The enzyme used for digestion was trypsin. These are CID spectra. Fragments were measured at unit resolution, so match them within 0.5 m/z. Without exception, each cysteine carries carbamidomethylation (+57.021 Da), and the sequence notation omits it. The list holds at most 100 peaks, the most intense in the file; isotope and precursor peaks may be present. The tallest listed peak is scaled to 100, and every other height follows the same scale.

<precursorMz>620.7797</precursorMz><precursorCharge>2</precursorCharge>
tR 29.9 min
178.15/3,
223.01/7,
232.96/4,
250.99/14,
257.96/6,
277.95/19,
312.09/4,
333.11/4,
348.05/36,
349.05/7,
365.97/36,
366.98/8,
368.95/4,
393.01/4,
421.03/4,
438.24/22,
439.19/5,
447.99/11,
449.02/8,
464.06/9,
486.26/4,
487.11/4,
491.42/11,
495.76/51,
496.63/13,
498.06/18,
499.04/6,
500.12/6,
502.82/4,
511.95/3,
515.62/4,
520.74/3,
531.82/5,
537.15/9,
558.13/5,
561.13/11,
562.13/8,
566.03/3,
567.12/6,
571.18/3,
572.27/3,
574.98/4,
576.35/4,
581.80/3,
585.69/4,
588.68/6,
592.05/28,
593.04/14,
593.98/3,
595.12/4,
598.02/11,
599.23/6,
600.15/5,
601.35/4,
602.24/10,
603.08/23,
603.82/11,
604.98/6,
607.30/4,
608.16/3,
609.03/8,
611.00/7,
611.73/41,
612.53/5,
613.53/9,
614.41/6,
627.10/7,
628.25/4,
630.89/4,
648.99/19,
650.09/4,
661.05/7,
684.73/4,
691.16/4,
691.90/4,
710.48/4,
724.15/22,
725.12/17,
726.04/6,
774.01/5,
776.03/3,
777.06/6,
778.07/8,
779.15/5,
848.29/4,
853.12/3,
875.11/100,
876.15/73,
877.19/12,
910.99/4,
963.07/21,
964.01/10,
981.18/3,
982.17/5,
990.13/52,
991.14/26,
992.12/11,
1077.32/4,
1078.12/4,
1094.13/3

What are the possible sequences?
YSDPSVQADMK (very high, 99%)

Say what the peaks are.
277.95 y2+ | 393.01 y3+ | 464.06 y4+ | 592.05 y5+ | 691.16 y6+ | 778.07 y7+ | 875.11 y8+ | 438.24 y8++ | 990.13 y9+ | 495.76 y9++ | 250.99 b2+ | 365.97 b3+ | 648.99 b6+ | 777.06 b7+ | 848.29 b8+ | 963.07 b9+ | 1094.13 b10+ | 574.98 y5-NH3+ | 232.96 b2-H2O+ | 348.05 b3-H2O+ | 223.01 a2+ | 611.73 parent-H2O++ | 366.98 b3+ isotope | 593.04 y5+ isotope | 650.09 b6+ isotope | 779.15 y7+ isotope | 876.15 y8+ isotope | 964.01 b9+ isotope | 991.14 y9+ isotope